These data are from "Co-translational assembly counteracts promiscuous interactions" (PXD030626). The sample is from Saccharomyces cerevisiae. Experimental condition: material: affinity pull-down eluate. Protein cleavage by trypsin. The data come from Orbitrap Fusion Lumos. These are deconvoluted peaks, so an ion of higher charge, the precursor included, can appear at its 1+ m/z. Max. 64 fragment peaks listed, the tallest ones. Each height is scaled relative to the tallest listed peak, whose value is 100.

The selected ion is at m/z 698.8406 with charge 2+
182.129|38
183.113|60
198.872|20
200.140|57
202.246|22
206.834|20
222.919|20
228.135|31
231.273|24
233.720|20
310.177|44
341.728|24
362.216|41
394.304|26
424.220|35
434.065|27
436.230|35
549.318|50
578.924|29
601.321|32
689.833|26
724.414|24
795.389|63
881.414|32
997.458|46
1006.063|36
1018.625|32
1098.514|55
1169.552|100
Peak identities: y2+ at 310.177; y3+ at 424.220; y6+ at 795.389; y7+ at 997.458; y8+ at 1098.514; y9+ at 1169.552; b2+ at 228.135; a2+ at 200.140; parent-H2O++ at 689.833
Proposed peptides:
1) QVATW(ox)IEENYK	highly likely
Share of listed intensity explained: 43%
Backbone bonds with an ion: 6 of 10
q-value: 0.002
Source protein: Acetyl-CoA carboxylase (ACC1, Q00955)
Taxon: Saccharomyces cerevisiae
Order not shown by the fragments: Q1-V2, I6-E8, Y10-K11